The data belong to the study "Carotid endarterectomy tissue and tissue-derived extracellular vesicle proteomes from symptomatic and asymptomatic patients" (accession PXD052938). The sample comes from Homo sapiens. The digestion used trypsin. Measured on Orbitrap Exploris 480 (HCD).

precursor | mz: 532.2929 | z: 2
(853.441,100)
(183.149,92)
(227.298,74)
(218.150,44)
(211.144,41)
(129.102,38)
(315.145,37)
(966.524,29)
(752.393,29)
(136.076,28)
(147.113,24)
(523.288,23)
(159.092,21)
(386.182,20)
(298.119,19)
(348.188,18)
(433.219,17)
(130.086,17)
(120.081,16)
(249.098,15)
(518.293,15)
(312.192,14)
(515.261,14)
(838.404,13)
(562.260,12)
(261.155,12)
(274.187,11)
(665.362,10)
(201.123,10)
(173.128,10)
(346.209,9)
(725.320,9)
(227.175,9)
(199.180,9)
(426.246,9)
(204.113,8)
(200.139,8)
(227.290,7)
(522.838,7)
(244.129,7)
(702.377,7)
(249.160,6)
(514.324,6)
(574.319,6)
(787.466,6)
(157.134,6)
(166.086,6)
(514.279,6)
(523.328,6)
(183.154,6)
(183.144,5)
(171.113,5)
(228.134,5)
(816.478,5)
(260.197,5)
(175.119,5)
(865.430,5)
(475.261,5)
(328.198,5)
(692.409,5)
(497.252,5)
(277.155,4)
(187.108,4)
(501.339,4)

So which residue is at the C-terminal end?
Lysine (K).

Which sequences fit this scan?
{"PLTSFGLSNK": "99%"}

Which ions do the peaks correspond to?
147.113 y1; 261.155 y2; 348.188 y3; 518.293 y5; 665.362 y6; 752.393 y7; 853.441 y8; 966.524 y9; 211.144 b2; 312.192 b3; 129.102 y1-H2O; 130.086 y1-NH3; 244.129 y2-NH3; 183.149 a2; 523.288 prec-H2O++; 171.113 int(GL); 173.128 int(LS-CO); 201.123 int(LS); 120.081 Imm-F